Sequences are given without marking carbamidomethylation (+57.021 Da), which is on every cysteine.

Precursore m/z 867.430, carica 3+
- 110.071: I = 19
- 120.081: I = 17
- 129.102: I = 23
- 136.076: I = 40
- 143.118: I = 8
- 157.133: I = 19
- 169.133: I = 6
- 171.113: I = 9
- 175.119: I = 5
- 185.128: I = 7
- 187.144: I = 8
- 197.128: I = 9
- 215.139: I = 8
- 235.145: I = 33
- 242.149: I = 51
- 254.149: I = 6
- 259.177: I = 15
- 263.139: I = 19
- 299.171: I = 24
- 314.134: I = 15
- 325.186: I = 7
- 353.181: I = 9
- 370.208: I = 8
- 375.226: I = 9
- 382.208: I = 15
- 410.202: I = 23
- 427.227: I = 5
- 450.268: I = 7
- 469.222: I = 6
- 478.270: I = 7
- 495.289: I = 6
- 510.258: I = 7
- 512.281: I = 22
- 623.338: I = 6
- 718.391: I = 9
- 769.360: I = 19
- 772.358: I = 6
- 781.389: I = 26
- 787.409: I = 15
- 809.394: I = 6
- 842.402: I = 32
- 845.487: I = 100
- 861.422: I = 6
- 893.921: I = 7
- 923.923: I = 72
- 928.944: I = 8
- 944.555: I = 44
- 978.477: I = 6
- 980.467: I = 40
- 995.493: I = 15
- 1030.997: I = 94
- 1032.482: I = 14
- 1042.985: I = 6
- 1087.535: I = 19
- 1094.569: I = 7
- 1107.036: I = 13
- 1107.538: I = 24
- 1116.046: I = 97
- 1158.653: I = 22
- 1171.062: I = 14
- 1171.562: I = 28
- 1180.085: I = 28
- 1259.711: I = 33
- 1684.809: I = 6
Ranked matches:
1) AGLQGLTIYFYNSNRDFQHVEK [90%]
Modified residues: none; Theoretical neutral mass: 2599.2819 Da; Intensity explained: 60%; Bonds covered: 10 of 21; Protein match: Signal-transducing adaptor protein 2 (STAP2, Q9UGK3); Location: 41-62; Order not fixed by the main ion series: A1-L3, F10-D16, F17-Q18, V20-K22
Fragment ions:
- 110.071: I = 19 = Imm-H
- 120.081: I = 17 = Imm-F
- 129.102: I = 23 = y1-H2O
- 136.076: I = 40 = Imm-Y
- 143.118: I = 8 = internal GL-CO
- 157.133: I = 19 = unknown
- 169.133: I = 6 = unknown
- 171.113: I = 9 = internal GL
- 175.119: I = 5 = unknown
- 185.128: I = 7 = unknown
- 187.144: I = 8 = internal LT-CO
- 197.128: I = 9 = internal LT-H2O
- 215.139: I = 8 = internal LT
- 235.145: I = 33 = unknown
- 242.149: I = 51 = b3
- 254.149: I = 6 = unknown
- 259.177: I = 15 = unknown
- 263.139: I = 19 = unknown
- 299.171: I = 24 = internal GLQ
- 314.134: I = 15 = unknown
- 325.186: I = 7 = unknown
- 353.181: I = 9 = b4-NH3
- 370.208: I = 8 = b4
- 375.226: I = 9 = y3
- 382.208: I = 15 = unknown
- 410.202: I = 23 = b5-NH3
- 427.227: I = 5 = b5
- 450.268: I = 7 = unknown
- 469.222: I = 6 = unknown
- 478.270: I = 7 = unknown
- 495.289: I = 6 = unknown
- 510.258: I = 7 = unknown
- 512.281: I = 22 = y4
- 623.338: I = 6 = unknown
- 718.391: I = 9 = unknown
- 769.360: I = 19 = unknown
- 772.358: I = 6 = unknown
- 781.389: I = 26 = unknown
- 787.409: I = 15 = y6
- 809.394: I = 6 = unknown
- 842.402: I = 32 = y13++
- 845.487: I = 100 = unknown
- 861.422: I = 6 = prec-H2O+++
- 893.921: I = 7 = unknown
- 923.923: I = 72 = y14++
- 928.944: I = 8 = unknown
- 944.555: I = 44 = unknown
- 978.477: I = 6 = unknown
- 980.467: I = 40 = y15++
- 995.493: I = 15 = unknown
- 1030.997: I = 94 = y16++
- 1032.482: I = 14 = unknown
- 1042.985: I = 6 = unknown
- 1087.535: I = 19 = y17++
- 1094.569: I = 7 = unknown
- 1107.036: I = 13 = y18-H2O++
- 1107.538: I = 24 = y18-NH3++
- 1116.046: I = 97 = y18++
- 1158.653: I = 22 = unknown
- 1171.062: I = 14 = y19-H2O++
- 1171.562: I = 28 = y19-NH3++
- 1180.085: I = 28 = y19++
- 1259.711: I = 33 = unknown
- 1684.809: I = 6 = unknown

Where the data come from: The analysed material came from Homo sapiens. Fragmentation technique: HCD.